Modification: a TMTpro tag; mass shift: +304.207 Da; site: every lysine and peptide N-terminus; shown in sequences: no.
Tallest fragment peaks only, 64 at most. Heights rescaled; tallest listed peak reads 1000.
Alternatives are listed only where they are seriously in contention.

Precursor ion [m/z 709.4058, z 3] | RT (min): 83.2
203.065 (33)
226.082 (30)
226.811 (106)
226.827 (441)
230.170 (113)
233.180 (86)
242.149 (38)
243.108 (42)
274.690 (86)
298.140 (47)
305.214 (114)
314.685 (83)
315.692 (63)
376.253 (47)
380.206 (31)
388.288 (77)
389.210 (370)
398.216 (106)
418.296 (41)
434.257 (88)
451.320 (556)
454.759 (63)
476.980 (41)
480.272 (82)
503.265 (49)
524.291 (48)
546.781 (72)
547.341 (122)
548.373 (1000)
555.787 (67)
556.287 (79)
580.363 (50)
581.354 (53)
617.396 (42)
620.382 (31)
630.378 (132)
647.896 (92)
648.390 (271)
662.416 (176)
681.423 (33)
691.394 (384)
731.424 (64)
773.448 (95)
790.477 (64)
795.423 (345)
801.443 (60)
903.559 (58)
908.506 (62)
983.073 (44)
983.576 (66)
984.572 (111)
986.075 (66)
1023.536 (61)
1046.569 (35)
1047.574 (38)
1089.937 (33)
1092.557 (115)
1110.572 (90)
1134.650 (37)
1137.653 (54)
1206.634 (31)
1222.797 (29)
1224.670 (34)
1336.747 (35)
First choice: EITM(ox)LDSLLQNPK
Estimated probability: 99%
Modifications: oxidation on M4
Calculated mass: 2125.1950 Da
Matched intensity: 52%
Bonds covered: 12 of 12
From protein: Phosphoglycerate kinase (pgk, P62410)
Location: 180-192
Taxon: Bdellovibrio bacteriovorus
Neutral mass: 2125.196 Da
Peak annotations: 548.373 (y2) | 451.320 (y1) | 795.423 (b4) | 648.390 (b3) | 662.416 (y3) | 630.378 (b3-H2O) | 547.341 (b2) | 1092.557 (b7-H2O) | 305.214 (cleaved tag) | 773.448 (y4-NH3) | 1110.572 (b7) | 434.257 (b1) | 274.690 (y2++) | 731.424 (b4-CH4SO) | 790.477 (y4) | 908.506 (b5) | 1023.536 (b6) | 903.559 (y5) | 243.108 (internal QN) | 242.149 (internal LQ) | 1047.574 (b7-CH4SO isotope) | 1046.569 (b7-CH4SO) | 1336.747 (b9) | 203.065 (internal DS)

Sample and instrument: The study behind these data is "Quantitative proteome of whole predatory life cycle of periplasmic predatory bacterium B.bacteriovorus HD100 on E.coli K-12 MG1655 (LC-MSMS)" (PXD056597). Sample species: Bdellovibrio bacteriovorus HD100. Experimental condition: strain: HD100 and K-12 MG1655; material: cell pellet; genotype: wild type; medium: Ca/HEPES buffer. Proteolysis: trypsin. The data come from Orbitrap Fusion Lumos.